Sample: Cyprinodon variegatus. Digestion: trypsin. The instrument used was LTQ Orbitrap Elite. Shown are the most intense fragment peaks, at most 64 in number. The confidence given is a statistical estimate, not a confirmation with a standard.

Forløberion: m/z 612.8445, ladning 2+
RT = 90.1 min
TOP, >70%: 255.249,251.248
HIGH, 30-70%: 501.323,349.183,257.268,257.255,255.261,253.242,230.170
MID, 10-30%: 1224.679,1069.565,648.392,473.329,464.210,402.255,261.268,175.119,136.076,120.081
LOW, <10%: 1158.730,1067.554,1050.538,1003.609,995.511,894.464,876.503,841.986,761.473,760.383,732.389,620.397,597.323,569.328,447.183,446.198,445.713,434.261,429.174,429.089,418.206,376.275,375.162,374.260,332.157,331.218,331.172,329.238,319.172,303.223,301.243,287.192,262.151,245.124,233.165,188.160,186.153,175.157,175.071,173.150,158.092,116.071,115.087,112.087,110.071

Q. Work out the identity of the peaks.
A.
y_3	349.183
whole tag	230.170
b_3	501.323
b_2	402.255
y_1	175.119
y_4	464.210
b_4	648.392
p	1224.679
imm. F	120.081
a_3	473.329
y_1-NH3	158.092
y_2-NH3	245.124
b_1	331.218
y_4-NH3	447.183
a_1	303.223
b_6	876.503
a_4	620.397
a_2	374.260
y_3-H2O	331.172
y_2	262.151
y_3-NH3	332.157
imm. R-NH3	112.087
y_4-H2O	446.198
b_5	761.473
y_8	894.464

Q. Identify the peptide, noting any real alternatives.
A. (tmt)-TAVFIN(deam)SSR - 99%

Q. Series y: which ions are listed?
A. y1, y2, y3, y4 and y8.

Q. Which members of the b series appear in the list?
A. b1, b2, b3, b4, b5 and b6.